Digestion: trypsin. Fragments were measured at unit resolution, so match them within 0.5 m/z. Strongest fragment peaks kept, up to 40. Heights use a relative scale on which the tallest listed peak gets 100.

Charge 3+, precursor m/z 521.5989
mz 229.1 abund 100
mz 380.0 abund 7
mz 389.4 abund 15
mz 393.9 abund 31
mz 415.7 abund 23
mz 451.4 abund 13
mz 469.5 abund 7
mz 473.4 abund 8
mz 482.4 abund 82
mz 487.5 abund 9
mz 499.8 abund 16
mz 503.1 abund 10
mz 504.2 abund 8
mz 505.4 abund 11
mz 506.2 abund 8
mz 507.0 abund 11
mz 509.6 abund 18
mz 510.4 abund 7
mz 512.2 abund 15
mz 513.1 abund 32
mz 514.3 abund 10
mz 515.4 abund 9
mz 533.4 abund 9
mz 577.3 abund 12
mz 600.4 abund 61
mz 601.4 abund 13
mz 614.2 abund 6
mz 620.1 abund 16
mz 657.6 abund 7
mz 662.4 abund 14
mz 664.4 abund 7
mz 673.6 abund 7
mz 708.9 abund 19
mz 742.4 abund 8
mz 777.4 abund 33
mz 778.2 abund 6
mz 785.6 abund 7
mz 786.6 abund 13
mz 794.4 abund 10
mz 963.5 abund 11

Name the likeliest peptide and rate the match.
1) RQTTLWDEDSLAK - 99%

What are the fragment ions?
389.4,y7++
393.9,b6++
451.4,b7++
473.4,y8-H2O++
482.4,y8++
507.0,b8-H2O++
533.4,y5
600.4,b5
601.4,b5 M+1
662.4,y6
664.4,b11-H2O++
673.6,b11++
708.9,b12++
777.4,y7
778.2,y7 M+1
963.5,y8